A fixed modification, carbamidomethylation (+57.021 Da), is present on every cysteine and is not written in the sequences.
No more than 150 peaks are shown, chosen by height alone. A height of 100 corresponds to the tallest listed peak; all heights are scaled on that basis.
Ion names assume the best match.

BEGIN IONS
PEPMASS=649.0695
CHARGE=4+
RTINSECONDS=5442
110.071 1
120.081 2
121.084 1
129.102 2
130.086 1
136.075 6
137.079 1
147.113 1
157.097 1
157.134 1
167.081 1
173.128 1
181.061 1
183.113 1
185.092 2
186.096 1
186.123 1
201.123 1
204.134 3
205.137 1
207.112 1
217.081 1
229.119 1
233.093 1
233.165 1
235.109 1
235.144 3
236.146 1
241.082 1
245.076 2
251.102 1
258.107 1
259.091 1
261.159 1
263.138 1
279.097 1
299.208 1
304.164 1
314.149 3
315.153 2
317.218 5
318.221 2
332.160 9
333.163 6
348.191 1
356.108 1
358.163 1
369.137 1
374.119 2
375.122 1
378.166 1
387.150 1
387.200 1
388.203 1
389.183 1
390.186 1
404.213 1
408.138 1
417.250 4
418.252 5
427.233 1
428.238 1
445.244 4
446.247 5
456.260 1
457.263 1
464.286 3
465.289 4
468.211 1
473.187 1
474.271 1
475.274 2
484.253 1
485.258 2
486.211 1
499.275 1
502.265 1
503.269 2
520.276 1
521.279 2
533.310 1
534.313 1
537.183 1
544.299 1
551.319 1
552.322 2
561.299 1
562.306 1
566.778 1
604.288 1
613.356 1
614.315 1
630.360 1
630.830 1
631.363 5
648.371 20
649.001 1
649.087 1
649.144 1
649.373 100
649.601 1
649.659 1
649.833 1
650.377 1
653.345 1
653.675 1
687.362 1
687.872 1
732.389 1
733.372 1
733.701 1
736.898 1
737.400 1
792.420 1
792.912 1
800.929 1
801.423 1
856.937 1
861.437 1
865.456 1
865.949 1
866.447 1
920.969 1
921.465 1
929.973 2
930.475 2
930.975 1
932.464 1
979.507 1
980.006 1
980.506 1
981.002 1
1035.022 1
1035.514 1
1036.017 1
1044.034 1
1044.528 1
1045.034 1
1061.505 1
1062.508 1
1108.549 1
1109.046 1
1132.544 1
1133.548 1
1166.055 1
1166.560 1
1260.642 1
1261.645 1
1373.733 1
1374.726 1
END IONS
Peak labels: 147.113 (y1 +K), 404.213 (y3 +QE), 604.288 (y5 +AE), 732.389 (y6 +K), 861.437 (y7 +E), 932.464 (y8 +A), 1061.505 (y9 +E), 1132.544 (y10 +A), 566.778 (y10²⁺), 1260.642 (y11 +K), 630.830 (y11²⁺), 1373.733 (y12 +L), 687.362 (y12²⁺), 736.898 (y13²⁺ +V), 800.929 (y14²⁺ +Q), 865.456 (y15²⁺ +E), 929.973 (y16²⁺ +E), 979.507 (y17²⁺ +V), 653.345 (y17³⁺), 1044.034 (y18²⁺ +E), 1108.549 (y19²⁺ +E), 1166.055 (y20²⁺ +D), 263.138 (b2 +VY), 378.166 (b3 +D), 129.102 (y1-H2O), 130.086 (y1-NH3), 792.420 (y14-NH3²⁺), 856.937 (y15-NH3²⁺), 920.969 (y16-H2O²⁺), 921.465 (y16-NH3²⁺), 1035.022 (y18-H2O²⁺), 235.144 (a2), 356.108 (internal-DEE-H2O), 358.163 (internal-EEV), 374.119 (internal-DEE), 387.150 (internal-EEQ), 408.138 (internal-YDE), 473.187 (internal-DEEV), 537.183 (internal-YDEE), 136.075 (immonium Y), 137.079 (immonium Y M+1), 236.146 (a2 M+1), 375.122 (internal-DEE M+1), 653.675 (y17³⁺ M+1), 737.400 (y13²⁺ M+1), 930.475 (y16²⁺ M+1), 930.975 (y16²⁺ M+2), 980.006 (y17²⁺ M+1), 980.506 (y17²⁺ M+2), 981.002 (y17²⁺ M+3), 1044.528 (y18²⁺ M+1), 1045.034 (y18²⁺ M+2), 1062.508 (y9 M+1), 1109.046 (y19²⁺ M+1), 1133.548 (y10 M+1), 1166.560 (y20²⁺ M+1), 1261.645 (y11 M+1), 1374.726 (y12 M+1)
What it could be:
  VYDEEVEEQVLKAEAEKAEQEK [almost certain, 99%]
Intensity explained: 15% | Protein: WASH complex subunit 2 (Washc2, Q6PGL7) | Taxon: Mus musculus | Observed mass: 2592.249 Da | Residues whose order the peaks leave open: V1-Y2, A18-E19, Q20-E21

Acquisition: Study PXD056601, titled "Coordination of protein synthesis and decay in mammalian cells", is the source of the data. Source organism: Mus musculus. Proteins were subjected to digestion with trypsin. Fragmentation was carried out by HCD, with Orbitrap Exploris 480 as the instrument.